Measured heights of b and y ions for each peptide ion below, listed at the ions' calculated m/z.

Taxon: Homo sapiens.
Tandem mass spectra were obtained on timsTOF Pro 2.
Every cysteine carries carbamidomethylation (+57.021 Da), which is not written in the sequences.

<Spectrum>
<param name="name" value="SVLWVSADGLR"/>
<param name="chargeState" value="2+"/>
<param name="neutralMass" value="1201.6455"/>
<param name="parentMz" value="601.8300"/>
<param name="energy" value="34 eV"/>
<peak_mz>288.203 300.192 345.224 460.251 486.271 531.289 618.321 717.389 903.468 1016.552</peak_mz>
<intensity>0.52 0.77 0.85 0.52 0.25 0.84 1.00 0.51 0.58 0.29</intensity>
<ion>"y2" "b3" "y3" "y4" "b4" "y5" "y6" "y7" "y8" "y9"</ion>
</Spectrum>

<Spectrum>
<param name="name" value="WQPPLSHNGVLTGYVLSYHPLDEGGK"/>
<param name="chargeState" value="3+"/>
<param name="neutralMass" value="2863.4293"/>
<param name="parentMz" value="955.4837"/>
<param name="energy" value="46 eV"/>
<peak_mz>261.156 315.145 390.198 426.714 505.225 608.304 618.309 622.335 665.849 709.367 715.362 818.404 825.425 852.421 874.946 1015.484 1078.542 1102.516 1122.058 1215.600 1227.127 1229.643 1275.653 1550.775</peak_mz>
<intensity>0.06 0.45 0.54 0.62 0.36 0.37 0.90 0.47 0.71 0.21 0.73 0.46 0.35 0.43 0.44 0.26 0.53 0.35 0.76 0.41 0.77 0.54 1.00 0.68</intensity>
<ion>"y3" "b2" "y4" "y8²⁺" "y5" "y11²⁺" "y6" "b5" "b12²⁺" "b6" "y7" "y15²⁺" "b15²⁺" "y8" "y16²⁺" "y9" "y20²⁺" "y10" "y21²⁺" "y11" "y23²⁺" "b11" "y24²⁺" "b14"</ion>
</Spectrum>

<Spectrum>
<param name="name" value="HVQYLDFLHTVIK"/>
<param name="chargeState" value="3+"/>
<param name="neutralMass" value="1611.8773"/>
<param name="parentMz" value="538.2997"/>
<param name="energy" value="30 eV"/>
<peak_mz>237.135 260.197 355.732 359.265 365.193 429.266 452.222 460.313 528.257 543.321 577.293 597.372 624.853 627.817 641.341 677.351 688.882 710.456 733.893 756.367 857.524 903.436 972.551 1016.520 1085.635 1248.699</peak_mz>
<intensity>0.51 0.43 0.70 1.00 0.24 0.63 0.57 0.74 0.68 0.77 0.36 0.67 0.23 0.32 0.61 0.67 0.40 0.33 0.41 0.48 0.43 0.52 0.33 0.22 0.28 0.27</intensity>
<ion>"b2" "y2" "y6²⁺" "y3" "b3" "y7²⁺" "b7²⁺" "y4" "b4" "y9²⁺" "b9²⁺" "y5" "y10²⁺" "b10²⁺" "b5" "b11²⁺" "y11²⁺" "y6" "b12²⁺" "b6" "y7" "b7" "y8" "b8" "y9" "y10"</ion>
</Spectrum>